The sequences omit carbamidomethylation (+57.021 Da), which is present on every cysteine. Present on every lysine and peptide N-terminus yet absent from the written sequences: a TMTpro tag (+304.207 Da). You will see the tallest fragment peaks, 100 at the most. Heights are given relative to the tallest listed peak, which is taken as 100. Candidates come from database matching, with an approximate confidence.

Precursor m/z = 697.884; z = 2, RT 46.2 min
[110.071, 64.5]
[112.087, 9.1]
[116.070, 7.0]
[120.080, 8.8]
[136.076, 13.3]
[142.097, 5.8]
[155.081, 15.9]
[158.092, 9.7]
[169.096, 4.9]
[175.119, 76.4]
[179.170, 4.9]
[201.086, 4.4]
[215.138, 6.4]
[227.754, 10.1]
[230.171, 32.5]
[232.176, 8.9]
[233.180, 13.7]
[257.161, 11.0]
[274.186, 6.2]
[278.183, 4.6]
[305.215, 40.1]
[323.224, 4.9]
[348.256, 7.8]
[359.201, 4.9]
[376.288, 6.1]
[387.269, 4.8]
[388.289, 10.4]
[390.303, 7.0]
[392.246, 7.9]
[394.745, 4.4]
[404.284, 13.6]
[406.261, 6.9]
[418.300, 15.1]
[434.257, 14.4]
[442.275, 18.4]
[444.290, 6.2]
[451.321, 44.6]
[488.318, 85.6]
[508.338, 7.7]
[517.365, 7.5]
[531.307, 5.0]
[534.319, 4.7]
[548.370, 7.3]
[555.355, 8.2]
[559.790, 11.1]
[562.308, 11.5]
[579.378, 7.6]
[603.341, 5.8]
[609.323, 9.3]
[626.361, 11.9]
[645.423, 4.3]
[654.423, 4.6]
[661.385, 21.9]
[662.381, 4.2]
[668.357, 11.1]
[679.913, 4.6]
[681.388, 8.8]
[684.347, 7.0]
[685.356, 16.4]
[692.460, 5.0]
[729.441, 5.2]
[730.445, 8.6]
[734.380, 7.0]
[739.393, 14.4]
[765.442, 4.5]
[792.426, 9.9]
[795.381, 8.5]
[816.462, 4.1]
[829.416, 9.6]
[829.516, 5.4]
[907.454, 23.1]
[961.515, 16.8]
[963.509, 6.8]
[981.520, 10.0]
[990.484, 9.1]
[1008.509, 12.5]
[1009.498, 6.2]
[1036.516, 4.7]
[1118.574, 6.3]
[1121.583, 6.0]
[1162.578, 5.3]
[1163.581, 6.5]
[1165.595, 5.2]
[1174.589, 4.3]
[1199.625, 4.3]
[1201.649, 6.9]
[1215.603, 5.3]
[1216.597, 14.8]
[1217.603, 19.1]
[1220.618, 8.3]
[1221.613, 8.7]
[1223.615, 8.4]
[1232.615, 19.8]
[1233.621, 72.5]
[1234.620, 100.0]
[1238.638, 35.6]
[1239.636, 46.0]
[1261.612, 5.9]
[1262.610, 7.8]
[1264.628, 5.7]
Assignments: 112.087 [imm R-NH3], 158.092 [y1-NH3], 175.119 [y1], 257.161 [y2-NH3], 274.186 [y2], 305.215 [intact tag], 387.269 [y3], 406.261 [a1], 434.257 [b1], 488.318 [y4], 534.319 [a2], 562.308 [b2], 603.341 [y5], 661.385 [b3], 734.380 [y6], 792.426 [b4], 907.454 [b5], 961.515 [y8], 990.484 [b6-H2O], 1008.509 [b6], 1121.583 [b7]
Shortlist:
1. EQVMDTLVR | 99%
Formula: C53[13C]7H104N14[15N]2O19S | Theoretical neutral mass: 1393.7560 Da | Share of listed intensity explained: 29% | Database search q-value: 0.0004 | Neutral mass: 1393.753 Da | Order not fixed by the main ion series: none

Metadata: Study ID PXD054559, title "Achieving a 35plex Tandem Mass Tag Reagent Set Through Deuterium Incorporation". The sample is from Homo sapiens. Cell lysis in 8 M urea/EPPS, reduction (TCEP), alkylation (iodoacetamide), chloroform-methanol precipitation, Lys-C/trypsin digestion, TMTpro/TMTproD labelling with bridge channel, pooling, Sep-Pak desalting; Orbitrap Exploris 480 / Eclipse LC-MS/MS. The sample: material: cells. enzyme=trypsin. The data were collected using HCD fragmentation.